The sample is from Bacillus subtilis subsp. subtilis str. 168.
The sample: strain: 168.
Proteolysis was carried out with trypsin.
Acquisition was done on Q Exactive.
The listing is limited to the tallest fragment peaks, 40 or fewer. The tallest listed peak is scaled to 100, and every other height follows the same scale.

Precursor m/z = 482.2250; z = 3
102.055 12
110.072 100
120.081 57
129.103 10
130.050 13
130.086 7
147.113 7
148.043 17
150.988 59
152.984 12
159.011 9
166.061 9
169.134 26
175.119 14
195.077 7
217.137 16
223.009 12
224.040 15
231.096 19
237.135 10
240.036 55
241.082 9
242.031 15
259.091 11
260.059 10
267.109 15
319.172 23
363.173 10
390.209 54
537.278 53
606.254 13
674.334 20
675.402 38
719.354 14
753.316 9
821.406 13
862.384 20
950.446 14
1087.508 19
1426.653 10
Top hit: EEVHEFHFAGSR
Confidence in the match: 99%
Modifications: none
Chemical formula: C64H89N19O20
Calculated monoisotopic mass: 1443.6531 Da
Matched intensity: 55%
Bond coverage: 9 of 11
From protein: Putative competence-damage inducible protein (cinA, P46323)
Position in protein: 383-394
Taxon: Bacillus subtilis
Precursor neutral mass: 1443.653 Da
Peak annotations:
102.055 a1
110.072 H immonium
120.081 F immonium
175.119 y1
231.096 a2
237.135 int. VH
241.082 b2-H2O
259.091 b2
267.109 int. HE
319.172 y3
363.173 y9+++
390.209 y4
537.278 y5
606.254 b5-H2O
674.334 y6
753.316 b6-H2O
821.406 y7
950.446 y8
1087.508 y9